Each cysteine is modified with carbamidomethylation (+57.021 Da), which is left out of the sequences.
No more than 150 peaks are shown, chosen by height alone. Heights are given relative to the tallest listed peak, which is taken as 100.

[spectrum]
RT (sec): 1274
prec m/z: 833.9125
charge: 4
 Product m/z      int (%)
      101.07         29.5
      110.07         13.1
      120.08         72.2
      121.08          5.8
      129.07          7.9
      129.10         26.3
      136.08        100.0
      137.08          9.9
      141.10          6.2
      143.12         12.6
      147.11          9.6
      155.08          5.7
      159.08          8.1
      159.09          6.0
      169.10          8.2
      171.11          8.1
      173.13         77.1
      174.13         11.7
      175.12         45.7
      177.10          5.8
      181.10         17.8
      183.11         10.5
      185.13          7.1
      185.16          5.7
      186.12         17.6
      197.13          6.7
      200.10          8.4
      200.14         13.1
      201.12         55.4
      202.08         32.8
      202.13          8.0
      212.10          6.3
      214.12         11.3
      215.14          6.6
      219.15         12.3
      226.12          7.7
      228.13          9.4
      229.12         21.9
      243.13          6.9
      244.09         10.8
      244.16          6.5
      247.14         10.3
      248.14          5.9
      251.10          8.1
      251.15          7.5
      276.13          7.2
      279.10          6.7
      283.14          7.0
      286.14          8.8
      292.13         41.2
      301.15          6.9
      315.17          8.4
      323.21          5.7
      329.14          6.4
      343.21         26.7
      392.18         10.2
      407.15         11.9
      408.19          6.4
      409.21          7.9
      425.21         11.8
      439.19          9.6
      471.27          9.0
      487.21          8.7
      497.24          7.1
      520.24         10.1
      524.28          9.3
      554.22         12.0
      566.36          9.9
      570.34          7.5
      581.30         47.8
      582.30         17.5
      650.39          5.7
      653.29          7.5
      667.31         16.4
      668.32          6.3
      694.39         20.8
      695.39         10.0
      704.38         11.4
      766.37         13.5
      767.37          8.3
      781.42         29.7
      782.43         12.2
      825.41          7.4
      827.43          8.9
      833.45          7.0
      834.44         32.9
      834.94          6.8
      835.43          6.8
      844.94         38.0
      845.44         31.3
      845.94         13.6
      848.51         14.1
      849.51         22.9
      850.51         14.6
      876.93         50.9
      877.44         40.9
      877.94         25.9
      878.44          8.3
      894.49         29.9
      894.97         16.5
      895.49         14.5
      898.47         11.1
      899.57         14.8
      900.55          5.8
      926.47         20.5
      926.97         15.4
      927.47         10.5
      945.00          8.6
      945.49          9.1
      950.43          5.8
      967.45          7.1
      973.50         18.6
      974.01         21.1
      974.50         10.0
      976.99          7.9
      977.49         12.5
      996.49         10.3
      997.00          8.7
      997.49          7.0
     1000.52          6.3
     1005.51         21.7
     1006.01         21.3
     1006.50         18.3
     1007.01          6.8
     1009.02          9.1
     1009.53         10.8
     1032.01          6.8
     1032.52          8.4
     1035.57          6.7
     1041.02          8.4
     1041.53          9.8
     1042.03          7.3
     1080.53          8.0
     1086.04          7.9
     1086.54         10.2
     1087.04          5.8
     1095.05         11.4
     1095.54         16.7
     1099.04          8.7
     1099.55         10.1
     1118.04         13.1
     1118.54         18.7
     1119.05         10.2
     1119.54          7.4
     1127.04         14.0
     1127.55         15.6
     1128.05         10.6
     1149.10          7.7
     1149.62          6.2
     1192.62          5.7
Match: LDYQFVSNIGDAGTVGARPDNTM[+15.9949]LSLGVSYR, 99%
PTMs: oxidation on M23
Calculated monoisotopic mass: 3331.6143 Da
Mass error: +2.0 ppm
Order not fixed by the main ion series: L1-D2, S7-N8, G10-D11, G16-L24, S29-Y30
Labelled peaks:
- 136.08: Y immonium
- 120.08: F immonium
- 201.12: a_2+
- 876.93: y_16++
- 581.30: y_5+
- 175.12: y_1+
- 292.13: int(YQ)
- 877.44: y_16++ isotope
- 844.94: y_16-CH4SO++
- 202.08: int(SN)
- 845.44: y_16-CH4SO++ isotope
- 781.42: y_7+
- 101.07: Q immonium
- 877.94: y_16++ 2nd isotope
- 229.12: b_2+
- 1005.51: y_19++
- 1006.01: y_19++ isotope
- 694.39: y_6+
- 926.47: y_17++
- 1118.54: y_22-H2O++ isotope
- 1006.50: y_19++ 2nd isotope
- 582.30: y_5+ isotope
- 1095.54: y_22-CH4SO++ isotope
- 667.31: b_5+
- 1127.55: y_22++ isotope
- 926.97: y_17++ isotope
- 1127.04: y_22++
- 845.94: y_16-CH4SO++ 2nd isotope
- 766.37: b_6+
- 1118.04: y_22-H2O++
- 200.14: int(NI-CO)
- 143.12: int(IG-CO)
- 977.49: y_18++ isotope
- 219.15: int(FV-CO)
- 782.43: y_7+ isotope
- 554.22: int(DYQF)
- 407.15: int(DYQ)
- 425.21: y_3+
- 1095.05: y_22-CH4SO++
- 1009.53: y_20-CH4SO++ isotope
- 244.09: int(GDA)
- 1128.05: y_22++ 2nd isotope
- 927.47: y_17++ 2nd isotope
- 247.14: int(FV)
- 996.49: y_19-H2O++
- 392.18: b_3+
- 1119.05: y_22-H2O++ 2nd isotope
- 520.24: b_4+
- 695.39: y_6+ isotope
- 137.08: Y immonium isotope
- 1041.53: y_20++ isotope
- 439.19: int(YQF)
- 228.13: int(NI)
- 524.28: y_4+
- 945.49: y_18-CH4SO++ isotope
- 1009.02: y_20-CH4SO++
- 286.14: int(IGD)
- 997.00: y_19-H2O++ isotope
- 945.00: y_18-CH4SO++
- 1032.52: y_20-H2O++ isotope
- 315.17: int(SNI)
- 1041.02: y_20++
- 767.37: b_6+ isotope
- 878.44: y_16++ 3rd isotope
- 251.10: int(SY)
- 171.11: int(IG)
- 159.08: int(GT)
- 1080.53: b_9+
- 202.13: a_2+ isotope
- 129.07: int(AG)
- 976.99: y_18++
- 1042.03: y_20++ 2nd isotope
- 276.13: int(QF)
- 967.45: b_8+
- 283.14: int(VSN-H2O)
- 301.15: int(VSN)
- 1032.01: y_20-H2O++
- 1007.01: y_19++ 3rd isotope
- 279.10: int(DY)
- 408.19: y_3-NH3+
- 248.14: int(QF-CO)
- 121.08: F immonium isotope
- 1192.62: y_11-CH4SO+

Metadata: Protease for the digest: trypsin. Precursors were fragmented using HCD; instrument: Q Exactive HF.